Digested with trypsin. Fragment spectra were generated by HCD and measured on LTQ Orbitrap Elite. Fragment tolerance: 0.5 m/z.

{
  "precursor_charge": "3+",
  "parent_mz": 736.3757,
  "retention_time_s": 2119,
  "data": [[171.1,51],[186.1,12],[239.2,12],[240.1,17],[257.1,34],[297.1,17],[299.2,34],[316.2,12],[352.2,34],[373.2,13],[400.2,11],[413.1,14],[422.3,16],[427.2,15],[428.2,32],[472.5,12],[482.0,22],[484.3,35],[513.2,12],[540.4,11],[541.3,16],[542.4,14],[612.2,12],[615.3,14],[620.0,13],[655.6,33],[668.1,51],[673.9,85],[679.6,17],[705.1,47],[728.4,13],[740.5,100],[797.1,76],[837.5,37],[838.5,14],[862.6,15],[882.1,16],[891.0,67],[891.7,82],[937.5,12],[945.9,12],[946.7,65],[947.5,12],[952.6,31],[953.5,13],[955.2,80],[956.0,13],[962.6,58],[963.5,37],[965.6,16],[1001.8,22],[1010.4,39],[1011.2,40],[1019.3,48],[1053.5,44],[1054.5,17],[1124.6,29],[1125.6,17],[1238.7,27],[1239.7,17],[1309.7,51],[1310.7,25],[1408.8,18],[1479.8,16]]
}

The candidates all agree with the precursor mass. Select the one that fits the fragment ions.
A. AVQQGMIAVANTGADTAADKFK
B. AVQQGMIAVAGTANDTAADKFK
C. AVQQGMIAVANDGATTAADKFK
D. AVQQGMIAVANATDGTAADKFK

The answer is D.

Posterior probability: 99%
Assignments: 740.5 (y15++), 955.2 (y19++), 797.1 (y16++), 891.0 (y18++), 171.1 (b2+), 1309.7 (y13+), 1019.3 (y20++), 705.1 (y14++), 1053.5 (y10+), 837.5 (y8+), 484.3 (b5+), 299.2 (b3+), 655.6 (y13++), 952.6 (y9+), 1124.6 (y11+), 1238.7 (y12+), 1310.7 (y13+ iso1), 1408.8 (y14+), 679.6 (y6+ or y20+++), 1054.5 (y10+ iso1), 1125.6 (y11+ iso1), 1239.7 (y12+ iso1), 422.3 (y3+), 882.1 (y18-H2O++), 1479.8 (y15+), 427.2 (b4+), 862.6 (y17++), 838.5 (y8+ iso1), 615.3 (b6+), 620.0 (y12++), 728.4 (b7+), 953.5 (y9+ iso1), 400.2 (b8++)